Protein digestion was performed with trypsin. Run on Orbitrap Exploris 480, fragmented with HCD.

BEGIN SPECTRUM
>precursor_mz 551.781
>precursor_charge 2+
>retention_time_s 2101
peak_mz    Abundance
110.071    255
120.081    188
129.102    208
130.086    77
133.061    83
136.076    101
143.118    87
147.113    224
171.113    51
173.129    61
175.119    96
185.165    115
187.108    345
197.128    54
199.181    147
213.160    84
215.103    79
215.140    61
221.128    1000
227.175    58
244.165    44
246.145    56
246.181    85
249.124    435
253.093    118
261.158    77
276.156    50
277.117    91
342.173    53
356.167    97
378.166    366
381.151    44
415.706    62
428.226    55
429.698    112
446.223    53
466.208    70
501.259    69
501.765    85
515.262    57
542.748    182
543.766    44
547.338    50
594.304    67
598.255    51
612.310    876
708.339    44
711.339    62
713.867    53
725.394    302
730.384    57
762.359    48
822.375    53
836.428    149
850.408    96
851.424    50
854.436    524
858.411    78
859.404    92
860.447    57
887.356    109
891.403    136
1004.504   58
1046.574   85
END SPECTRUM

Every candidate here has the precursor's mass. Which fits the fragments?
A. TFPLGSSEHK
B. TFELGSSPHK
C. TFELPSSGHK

Option: C; peptide: TFELPSSGHK. Matched b and y ions per candidate: 4 for A, 7 for B and 10 for C.

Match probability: 99%
Explained peaks: 221.128 (a2), 612.310 (y6), 854.436 (y8), 249.124 (b2), 378.166 (b3), 725.394 (y7), 110.071 (immonium H), 147.113 (y1), 129.102 (y1-H2O), 120.081 (immonium F), 836.428 (y8-H2O), 277.117 (internal-FE), 501.765 (y9++ isotope), 130.086 (y1-NH3), 466.208 (internal-PSSGH), 501.259 (y9++), 594.304 (y6-H2O), 515.262 (y5), 428.226 (y4), 762.359 (b7)